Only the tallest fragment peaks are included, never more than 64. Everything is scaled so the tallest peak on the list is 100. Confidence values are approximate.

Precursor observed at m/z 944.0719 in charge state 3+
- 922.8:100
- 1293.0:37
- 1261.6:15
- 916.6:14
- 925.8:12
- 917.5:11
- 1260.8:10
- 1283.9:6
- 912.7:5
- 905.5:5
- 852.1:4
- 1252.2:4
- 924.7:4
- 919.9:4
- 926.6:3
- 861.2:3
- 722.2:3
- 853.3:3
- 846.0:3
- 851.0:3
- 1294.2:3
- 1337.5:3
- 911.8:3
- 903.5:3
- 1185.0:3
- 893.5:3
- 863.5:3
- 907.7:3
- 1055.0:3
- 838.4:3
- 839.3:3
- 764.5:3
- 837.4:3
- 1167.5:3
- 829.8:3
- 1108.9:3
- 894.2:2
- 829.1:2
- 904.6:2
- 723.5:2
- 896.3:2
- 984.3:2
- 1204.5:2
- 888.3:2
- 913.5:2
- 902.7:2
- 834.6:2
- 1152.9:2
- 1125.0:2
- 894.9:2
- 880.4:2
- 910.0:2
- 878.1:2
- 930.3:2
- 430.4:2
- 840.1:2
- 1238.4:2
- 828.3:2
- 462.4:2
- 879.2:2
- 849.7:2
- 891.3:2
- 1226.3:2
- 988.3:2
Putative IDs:
1. [TMT6plex]-ESRQEEM[Oxidation]NSQQEEEEMETDAR (0.90)
Formula: C106[13C]4H177N32[15N]O50S2
Calculated mass: 2829.1868 Da
Share of listed intensity explained: 16%
Backbone bonds with an ion: 3 of 20
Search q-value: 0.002
Protein's organism: Homo sapiens
Observed mass: 2829.194 Da
Residues whose order the peaks leave open: E1-E13, M16-D19, A20-R21
Peak annotations: 722.2 y6; 925.8 b13 2+; 1055.0 b15 2+; 1293.0 b19 2+

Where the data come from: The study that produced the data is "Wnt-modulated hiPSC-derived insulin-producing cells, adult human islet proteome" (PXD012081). Sample organism: Homo sapiens. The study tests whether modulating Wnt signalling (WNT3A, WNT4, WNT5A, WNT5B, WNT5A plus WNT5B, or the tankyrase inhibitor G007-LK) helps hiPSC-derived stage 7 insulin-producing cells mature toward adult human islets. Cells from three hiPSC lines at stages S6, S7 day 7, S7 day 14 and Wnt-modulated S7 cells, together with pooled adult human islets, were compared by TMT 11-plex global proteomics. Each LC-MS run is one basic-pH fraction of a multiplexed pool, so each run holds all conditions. Sample conditions: run type: fraction series; material: hiPSC-derived pancreatic endocrine cells and adult pancreatic islets (mixed in TMT pool); extract: basic pH reversed-phase peptide fraction. Proteins were subjected to digestion with trypsin. The mass spectrometer used was Orbitrap Fusion, with CID as the fragmentation method. Fragment m/z values are accurate only to about 0.5.